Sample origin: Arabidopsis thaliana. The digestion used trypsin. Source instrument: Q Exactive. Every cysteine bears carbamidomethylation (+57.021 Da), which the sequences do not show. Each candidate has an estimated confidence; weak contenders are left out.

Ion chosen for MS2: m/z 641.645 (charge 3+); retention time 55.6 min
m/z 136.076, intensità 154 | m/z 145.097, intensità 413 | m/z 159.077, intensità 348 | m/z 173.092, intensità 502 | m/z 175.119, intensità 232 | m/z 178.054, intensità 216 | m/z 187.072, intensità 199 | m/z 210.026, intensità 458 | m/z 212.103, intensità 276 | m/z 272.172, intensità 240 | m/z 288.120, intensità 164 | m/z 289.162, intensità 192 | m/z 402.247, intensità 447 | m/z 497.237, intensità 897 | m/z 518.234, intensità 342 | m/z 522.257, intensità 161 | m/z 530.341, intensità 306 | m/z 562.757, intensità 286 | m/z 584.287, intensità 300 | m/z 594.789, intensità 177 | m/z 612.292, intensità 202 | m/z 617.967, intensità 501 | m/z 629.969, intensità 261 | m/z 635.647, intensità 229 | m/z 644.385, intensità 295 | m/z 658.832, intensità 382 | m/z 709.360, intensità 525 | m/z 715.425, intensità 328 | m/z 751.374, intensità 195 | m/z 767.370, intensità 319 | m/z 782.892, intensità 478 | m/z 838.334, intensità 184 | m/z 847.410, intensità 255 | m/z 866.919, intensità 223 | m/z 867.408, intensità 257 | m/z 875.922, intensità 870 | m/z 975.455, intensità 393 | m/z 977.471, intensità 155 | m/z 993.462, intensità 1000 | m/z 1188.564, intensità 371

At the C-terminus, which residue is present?
R (arginine).

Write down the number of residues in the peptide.
Length: 17 residues.

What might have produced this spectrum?
ATGEFTKDENDANKLNR
Confidence: secure
Alternatives: none

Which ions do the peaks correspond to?
y1+ +R at 175.119; y2+ +N at 289.162; y3+ +L at 402.247; y4+ +K at 530.341; y5+ +N at 644.385; y6+ +A at 715.425; y10+ at 1188.564; y10++ at 594.789; y11++ +K at 658.832; y12++ +T at 709.360; y13++ +F at 782.892; y14++ +E at 847.410; y15++ +G at 875.922; y15+++ at 584.287; y16+++ +T at 617.967; b2+ +AT at 173.092; y15-H2O++ at 866.919; y15-NH3++ at 867.408; b3-H2O+ at 212.103; a2+ at 145.097; p-H2O+++ at 635.647; TG internal at 159.077; GE internal at 187.072; TGE internal at 288.120